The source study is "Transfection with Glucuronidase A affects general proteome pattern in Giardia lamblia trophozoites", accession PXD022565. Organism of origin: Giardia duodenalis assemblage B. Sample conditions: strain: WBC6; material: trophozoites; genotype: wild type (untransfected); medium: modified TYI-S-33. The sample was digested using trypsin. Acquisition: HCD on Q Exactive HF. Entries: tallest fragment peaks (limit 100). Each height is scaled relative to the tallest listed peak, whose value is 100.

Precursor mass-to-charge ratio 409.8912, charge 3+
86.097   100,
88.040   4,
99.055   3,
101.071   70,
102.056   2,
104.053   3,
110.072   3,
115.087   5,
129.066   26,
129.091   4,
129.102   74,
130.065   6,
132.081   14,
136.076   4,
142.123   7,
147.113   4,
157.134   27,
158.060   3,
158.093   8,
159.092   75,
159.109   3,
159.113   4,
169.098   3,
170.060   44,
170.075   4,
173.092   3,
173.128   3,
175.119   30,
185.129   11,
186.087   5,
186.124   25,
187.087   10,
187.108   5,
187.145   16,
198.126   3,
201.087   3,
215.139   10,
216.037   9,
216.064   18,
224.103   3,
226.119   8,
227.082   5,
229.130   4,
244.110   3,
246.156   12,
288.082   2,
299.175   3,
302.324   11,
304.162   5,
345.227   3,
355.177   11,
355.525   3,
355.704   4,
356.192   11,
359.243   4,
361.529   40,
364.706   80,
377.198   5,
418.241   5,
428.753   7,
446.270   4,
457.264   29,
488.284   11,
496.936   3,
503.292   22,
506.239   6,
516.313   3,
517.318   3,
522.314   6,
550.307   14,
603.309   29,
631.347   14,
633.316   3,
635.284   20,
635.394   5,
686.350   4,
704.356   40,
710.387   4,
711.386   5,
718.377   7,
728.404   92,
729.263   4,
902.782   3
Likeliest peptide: GAWGKPQGTVAR 99%
Calculated monoisotopic mass: 1226.6520 Da | Intensity explained: 45% | Cleavages seen: 10 of 11 | Source protein: LSU ribosomal protein L10AE (QR46_4208, A0A132NP80) | Position in protein: 117-128
Peaks accounted for: 175.12: y1, 246.16: y2, 345.23: y3, 446.27: y4, 503.29: y5, 631.35: y6, 728.40: y7, 364.71: y7++, 428.75: y8++, 457.26: y9++, 550.31: y10++, 129.07: b2, 158.09: y1-NH3, 229.13: y2-NH3, 355.70: y7-H2O++, 356.19: y7-NH3++, 101.07: a2, 186.09: int(QG), 186.12: int(GK), 226.12: int(PQ), 244.11: int(WG), 159.09: immonium W
Apparently also in the isolation window: ITDEIAR, charge 2, m/z 409.22; its peaks: 215.14: b2, 359.24: y3, 488.28: y4, 603.31: y5, 704.36: y6